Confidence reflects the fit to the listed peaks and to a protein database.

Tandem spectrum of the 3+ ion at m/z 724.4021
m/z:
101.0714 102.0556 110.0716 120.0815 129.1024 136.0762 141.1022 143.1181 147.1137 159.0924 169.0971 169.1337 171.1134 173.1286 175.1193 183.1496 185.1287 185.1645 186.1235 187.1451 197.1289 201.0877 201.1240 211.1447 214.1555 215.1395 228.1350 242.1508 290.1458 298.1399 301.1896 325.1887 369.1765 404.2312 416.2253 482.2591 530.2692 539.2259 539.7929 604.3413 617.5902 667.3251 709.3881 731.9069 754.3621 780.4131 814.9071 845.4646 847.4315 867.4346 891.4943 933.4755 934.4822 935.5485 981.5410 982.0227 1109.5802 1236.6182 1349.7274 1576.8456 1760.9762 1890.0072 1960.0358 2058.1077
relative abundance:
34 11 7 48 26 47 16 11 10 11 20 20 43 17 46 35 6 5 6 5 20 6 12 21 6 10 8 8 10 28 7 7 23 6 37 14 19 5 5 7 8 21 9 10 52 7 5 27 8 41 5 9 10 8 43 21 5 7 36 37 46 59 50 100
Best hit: LPAEALNLLQQLLSHNPGSR (99%)
Molecular formula: C95H159N29O29 | Precursor mass error: -0.6 ppm | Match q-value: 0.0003 | Protein match: Protein kinase, putative (Tb07.13M20.90, Q57YD1) | Residues: 251-270 | Order not fixed by the main ion series: Q10-L12, P17-S19
Assigned peaks: {"2058.1077": "y19", "1890.0072": "y17", "754.3621": "y7", "175.1193": "y1", "1760.9762": "y16", "867.4346": "y8", "416.2253": "y4", "1576.8456": "y14", "1349.7274": "y12", "183.1496": "a2", "101.0714": "immonium Q", "298.1399": "internal PAE", "845.4646": "y15^2+", "369.1765": "y7-NH3^2+", "667.3251": "y6", "211.1447": "b2", "169.0971": "internal PA", "530.2692": "y5", "173.1286": "internal LS-CO", "141.1022": "internal PA-CO", "482.2591": "b5", "201.1240": "internal LS", "102.0556": "immonium E", "731.9069": "y13^2+", "709.3881": "b7", "935.5485": "b9", "228.1350": "internal LN", "242.1508": "internal LQ", "110.0716": "immonium H", "780.4131": "y14-NH3^2+", "185.1287": "internal AL", "214.1555": "internal LQ-CO", "201.0877": "internal AE"}

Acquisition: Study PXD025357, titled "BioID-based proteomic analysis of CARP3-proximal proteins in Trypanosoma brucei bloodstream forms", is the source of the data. Organism(s): Trypanosoma brucei. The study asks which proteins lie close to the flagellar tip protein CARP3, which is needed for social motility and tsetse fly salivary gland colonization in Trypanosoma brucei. Conditions of this sample: material: cells; time: bloodstream form. Cleaved with trypsin. Recorded on Q Exactive. The software merged each recognised isotope cluster into one peak at charge 1.